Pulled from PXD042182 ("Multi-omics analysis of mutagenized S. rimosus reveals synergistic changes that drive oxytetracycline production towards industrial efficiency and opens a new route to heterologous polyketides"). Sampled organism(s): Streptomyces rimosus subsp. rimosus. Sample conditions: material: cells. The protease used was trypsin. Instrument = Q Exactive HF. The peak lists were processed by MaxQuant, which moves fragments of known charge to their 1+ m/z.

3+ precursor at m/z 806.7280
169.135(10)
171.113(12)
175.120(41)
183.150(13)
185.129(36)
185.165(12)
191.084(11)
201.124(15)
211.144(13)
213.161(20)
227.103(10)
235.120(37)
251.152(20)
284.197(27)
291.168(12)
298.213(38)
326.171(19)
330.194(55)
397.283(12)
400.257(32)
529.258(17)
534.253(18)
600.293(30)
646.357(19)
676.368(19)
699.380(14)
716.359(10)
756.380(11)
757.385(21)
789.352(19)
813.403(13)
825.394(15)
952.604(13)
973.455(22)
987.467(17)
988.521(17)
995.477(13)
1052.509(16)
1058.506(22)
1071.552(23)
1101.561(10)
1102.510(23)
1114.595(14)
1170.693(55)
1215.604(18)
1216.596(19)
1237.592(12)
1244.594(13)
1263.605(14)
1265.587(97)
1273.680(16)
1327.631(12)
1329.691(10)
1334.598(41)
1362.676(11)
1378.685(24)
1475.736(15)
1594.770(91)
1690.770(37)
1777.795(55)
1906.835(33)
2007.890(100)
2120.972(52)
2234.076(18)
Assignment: IALLTESGALDASGETRPWC(cam)DR
Confidence: fairly confident, 90%
Runners-up: none in contention
Modifications: carbamidomethylation on C20 | Chemical formula: C102H164N30O36S | Share of listed intensity explained: 28% | Protein match: D-inositol 3-phosphate glycosyltransferase (mshA2, A0ABY3Z0W9) | Measured neutral mass: 2417.162 Da
Identified fragments:
y1: 175.12
y11: 1334.60
y15: 1690.77
y16: 1777.80
y17: 1906.84
y18: 2007.89
y19: 2120.97
y20: 2234.08
b2: 185.13
b3: 298.21